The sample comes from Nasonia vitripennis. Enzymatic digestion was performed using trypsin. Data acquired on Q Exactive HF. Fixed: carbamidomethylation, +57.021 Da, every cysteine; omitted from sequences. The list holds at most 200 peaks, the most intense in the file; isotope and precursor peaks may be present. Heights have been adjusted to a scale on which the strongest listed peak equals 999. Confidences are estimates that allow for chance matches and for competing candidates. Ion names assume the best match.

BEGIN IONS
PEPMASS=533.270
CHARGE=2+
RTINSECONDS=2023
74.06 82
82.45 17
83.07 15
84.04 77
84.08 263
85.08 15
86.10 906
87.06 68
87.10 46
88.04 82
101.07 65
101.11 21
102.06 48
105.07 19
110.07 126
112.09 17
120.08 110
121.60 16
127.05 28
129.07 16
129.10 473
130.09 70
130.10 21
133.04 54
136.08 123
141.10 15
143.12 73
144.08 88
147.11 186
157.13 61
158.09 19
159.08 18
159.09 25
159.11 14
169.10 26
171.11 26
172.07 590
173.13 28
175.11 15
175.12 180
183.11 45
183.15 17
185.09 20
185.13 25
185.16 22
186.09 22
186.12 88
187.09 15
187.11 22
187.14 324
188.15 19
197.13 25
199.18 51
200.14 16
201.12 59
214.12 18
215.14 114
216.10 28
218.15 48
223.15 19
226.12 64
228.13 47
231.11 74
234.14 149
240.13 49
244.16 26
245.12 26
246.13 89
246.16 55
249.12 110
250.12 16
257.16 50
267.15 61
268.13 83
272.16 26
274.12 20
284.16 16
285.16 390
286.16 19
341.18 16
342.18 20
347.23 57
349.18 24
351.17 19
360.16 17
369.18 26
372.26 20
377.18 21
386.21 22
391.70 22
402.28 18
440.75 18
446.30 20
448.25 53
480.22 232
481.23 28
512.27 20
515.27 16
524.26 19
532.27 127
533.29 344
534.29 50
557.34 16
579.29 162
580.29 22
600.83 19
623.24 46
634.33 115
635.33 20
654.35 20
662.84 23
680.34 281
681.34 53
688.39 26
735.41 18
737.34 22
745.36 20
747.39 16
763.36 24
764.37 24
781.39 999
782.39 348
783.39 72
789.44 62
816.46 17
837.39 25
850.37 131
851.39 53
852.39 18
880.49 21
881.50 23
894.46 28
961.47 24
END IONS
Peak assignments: {"175.12": "y1", "480.22": "y4", "579.29": "y5", "680.34": "y6", "781.39": "y7", "894.46": "y8", "172.07": "b2", "285.16": "b3", "386.21": "b4", "158.09": "y1-NH3", "245.12": "y2-NH3", "267.15": "b3-H2O", "268.13": "b3-NH3", "369.18": "b4-NH3", "87.06": "a1", "144.08": "a2", "257.16": "a3", "143.12": "GI-CO internal", "159.11": "VS-CO internal", "169.10": "VS-H2O internal", "171.11": "GI internal", "173.13": "TV-CO internal", "183.11": "TV-H2O internal", "187.11": "VS internal", "187.14": "IT-CO internal", "197.13": "IT-H2O internal", "201.12": "TV internal", "215.14": "IT internal", "74.06": "immonium T", "86.10": "immonium L/I", "112.09": "immonium R-NH3", "87.10": "immonium L/I+i", "188.15": "IT-CO internal+i", "286.16": "b3+i", "481.23": "y4+i", "580.29": "y5+i", "681.34": "y6+i", "782.39": "y7+i", "783.39": "y7+2i"}
First choice: NGITTVSMSR
Estimated probability: 0.99
Not ruled out: none close
Modifications: none
Explained intensity: 54%
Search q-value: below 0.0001
Residues the ladder does not order: N1-G2, S7-S9
Likely co-fragmented peptide: EFTNQVISK (2+, m/z 533.28): y1 147.11, y2 234.14, y3 347.23, y4 446.30, y6 688.39, y7 789.44